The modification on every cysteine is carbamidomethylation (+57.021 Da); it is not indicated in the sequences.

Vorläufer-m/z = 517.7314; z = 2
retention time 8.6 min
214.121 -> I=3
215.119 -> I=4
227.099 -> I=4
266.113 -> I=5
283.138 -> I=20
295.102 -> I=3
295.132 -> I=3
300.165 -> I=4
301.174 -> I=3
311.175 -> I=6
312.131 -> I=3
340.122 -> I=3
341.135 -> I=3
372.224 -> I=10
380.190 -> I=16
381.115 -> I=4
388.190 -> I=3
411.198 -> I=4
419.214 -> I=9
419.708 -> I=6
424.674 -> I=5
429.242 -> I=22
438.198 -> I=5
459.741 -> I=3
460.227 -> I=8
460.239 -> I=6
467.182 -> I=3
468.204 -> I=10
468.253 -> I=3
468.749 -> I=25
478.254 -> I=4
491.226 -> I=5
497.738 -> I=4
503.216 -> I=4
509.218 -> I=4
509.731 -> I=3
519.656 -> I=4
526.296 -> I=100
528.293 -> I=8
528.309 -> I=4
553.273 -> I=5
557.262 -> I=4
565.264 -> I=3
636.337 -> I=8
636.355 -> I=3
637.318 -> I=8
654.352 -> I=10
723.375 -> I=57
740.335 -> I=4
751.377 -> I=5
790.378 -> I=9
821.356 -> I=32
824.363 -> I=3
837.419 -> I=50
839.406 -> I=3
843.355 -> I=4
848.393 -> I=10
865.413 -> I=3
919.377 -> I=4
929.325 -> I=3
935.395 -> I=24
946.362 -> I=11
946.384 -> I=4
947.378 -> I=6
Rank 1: VNS[+79.9663]QPGPQK
Confidence in the match: 99%
Modified residues: phosphorylation on S3
Calculated mass: 1033.4594 Da
Backbone bonds with an ion: 6 of 8
Taxon: Homo sapiens
Measured neutral mass: 1033.448 Da
Order not shown by the fragments: P7-K9
Identified fragments:
mz,ion
214.121,b2
283.138,b3-H3PO4
372.224,y3
380.190,internal-QPGP
381.115,b3
411.198,b4-H3PO4
419.214,y8-H3PO4++
429.242,y4
468.204,y8++
468.749,p-H3PO4++
509.218,p-NH3++
526.296,y5
565.264,b6-H3PO4
637.318,y6-NH3
654.352,y6
723.375,y7-H3PO4
790.378,b8-H3PO4
821.356,y7
837.419,y8-H3PO4
935.395,y8

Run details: Sample species: Homo sapiens. Proteolysis was carried out with trypsin. The instrument in this experiment was autoflex.